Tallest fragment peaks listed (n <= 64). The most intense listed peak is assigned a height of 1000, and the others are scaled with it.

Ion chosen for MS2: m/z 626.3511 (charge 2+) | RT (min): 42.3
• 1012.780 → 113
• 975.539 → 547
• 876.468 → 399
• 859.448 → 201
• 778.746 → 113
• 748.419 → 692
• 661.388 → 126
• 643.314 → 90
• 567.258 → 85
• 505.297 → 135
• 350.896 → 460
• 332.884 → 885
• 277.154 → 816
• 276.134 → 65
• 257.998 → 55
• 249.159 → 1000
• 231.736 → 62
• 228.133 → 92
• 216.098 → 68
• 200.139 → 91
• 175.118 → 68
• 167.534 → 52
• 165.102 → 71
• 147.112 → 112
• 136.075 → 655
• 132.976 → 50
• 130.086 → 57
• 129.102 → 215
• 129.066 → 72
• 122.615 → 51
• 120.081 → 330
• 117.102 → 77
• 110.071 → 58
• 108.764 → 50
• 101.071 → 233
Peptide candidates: {"YLVQSGVSSLAK": 0.99}
Modifications: none | Chemical formula: C56H94N14O18 | Monoisotopic mass: 1250.6871 Da | Explained intensity: 66% | Precursor neutral mass: 1250.688 Da
Peak labels:
• 1012.780 → 113 none
• 975.539 → 547 y10+
• 876.468 → 399 y9+
• 859.448 → 201 y9-NH3+
• 778.746 → 113 none
• 748.419 → 692 y8+
• 661.388 → 126 y7+
• 643.314 → 90 none
• 567.258 → 85 none
• 505.297 → 135 y5+
• 350.896 → 460 none
• 332.884 → 885 none
• 277.154 → 816 b2+
• 276.134 → 65 none
• 257.998 → 55 none
• 249.159 → 1000 a2+
• 231.736 → 62 none
• 228.133 → 92 internal VQ
• 216.098 → 68 internal QS
• 200.139 → 91 y2-H2O+
• 175.118 → 68 none
• 167.534 → 52 none
• 165.102 → 71 none
• 147.112 → 112 y1+
• 136.075 → 655 Y immonium
• 132.976 → 50 none
• 130.086 → 57 y1-NH3+
• 129.102 → 215 y1-H2O+
• 129.066 → 72 none
• 122.615 → 51 none
• 120.081 → 330 none
• 117.102 → 77 none
• 110.071 → 58 none
• 108.764 → 50 none
• 101.071 → 233 Q immonium

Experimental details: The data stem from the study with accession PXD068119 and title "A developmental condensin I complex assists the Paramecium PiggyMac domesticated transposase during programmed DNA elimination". Species: Paramecium tetraurelia. Proteins were cut into peptides with trypsin. Tandem mass spectra were obtained on timsTOF Pro 2.